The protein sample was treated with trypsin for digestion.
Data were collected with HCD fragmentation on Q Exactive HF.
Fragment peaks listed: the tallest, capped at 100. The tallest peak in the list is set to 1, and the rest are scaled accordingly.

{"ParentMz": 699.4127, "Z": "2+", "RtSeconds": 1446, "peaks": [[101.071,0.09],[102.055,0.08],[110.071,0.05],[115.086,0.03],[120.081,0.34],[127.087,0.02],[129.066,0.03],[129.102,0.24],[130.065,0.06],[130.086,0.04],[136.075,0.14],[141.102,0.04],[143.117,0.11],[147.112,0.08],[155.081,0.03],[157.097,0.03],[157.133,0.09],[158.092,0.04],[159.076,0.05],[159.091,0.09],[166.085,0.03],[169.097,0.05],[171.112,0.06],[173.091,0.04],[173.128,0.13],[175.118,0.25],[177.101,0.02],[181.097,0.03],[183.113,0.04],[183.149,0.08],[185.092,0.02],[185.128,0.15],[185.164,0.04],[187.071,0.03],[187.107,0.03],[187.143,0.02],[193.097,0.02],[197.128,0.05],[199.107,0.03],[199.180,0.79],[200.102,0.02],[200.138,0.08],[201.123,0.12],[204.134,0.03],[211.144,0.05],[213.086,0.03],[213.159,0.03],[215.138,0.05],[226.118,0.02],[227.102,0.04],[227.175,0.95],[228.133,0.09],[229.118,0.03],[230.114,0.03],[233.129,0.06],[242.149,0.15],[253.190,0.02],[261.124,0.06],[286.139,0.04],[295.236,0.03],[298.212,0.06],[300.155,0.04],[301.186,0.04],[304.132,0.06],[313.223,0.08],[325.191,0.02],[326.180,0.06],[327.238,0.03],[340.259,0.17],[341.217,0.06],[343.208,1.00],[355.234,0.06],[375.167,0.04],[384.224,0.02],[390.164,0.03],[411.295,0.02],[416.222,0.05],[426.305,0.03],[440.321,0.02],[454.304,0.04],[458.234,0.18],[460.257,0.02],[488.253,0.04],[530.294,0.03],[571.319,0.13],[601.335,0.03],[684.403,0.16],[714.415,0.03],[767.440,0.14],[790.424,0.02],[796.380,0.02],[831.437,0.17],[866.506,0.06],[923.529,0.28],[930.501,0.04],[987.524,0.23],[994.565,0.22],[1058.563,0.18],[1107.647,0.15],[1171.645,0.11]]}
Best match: LLLAGVM[+15.9949]LLDPAR, 0.99
Mods: oxidation on M7
Calculated mass: 1396.8112 Da
Matched intensity: 72%
Neutral mass: 1396.811 Da
Residues the ladder does not order: P11-A12
Ion assignments:
101.071  int(AG-28)
129.066  int(AG)
129.102  int(GV-28)
141.102  int(PA-28)
157.097  int(GV)
157.133  int(LA-28)
158.092  y1-17
169.097  int(PA)
175.118  y1
185.092  int(DP-28)
185.128  int(LA)
199.180  a2
201.123  int(LD-28)
213.086  int(DP)
227.175  b2
228.133  int(AGV)
229.118  int(LD)
233.129  int(M[+15.9949]L-28)
242.149  int(LAG)
261.124  int(M[+15.9949]L)
298.212  int(LLA)
304.132  int(GVM[+15.9949])
326.180  y3-17
340.259  b3
341.217  int(LAGV)
343.208  y3
355.234  int(LLAG)
375.167  int(AGVM[+15.9949])
384.224  y7-64^2+
411.295  b4
416.222  y7^2+
458.234  y4
571.319  y5
684.403  y6
714.415  b7
767.440  y7-64
831.437  y7
866.506  y8-64
923.529  y9-64
930.501  y8
987.524  y9
994.565  y10-64
1058.563  y10
1107.647  y11-64
1171.645  y11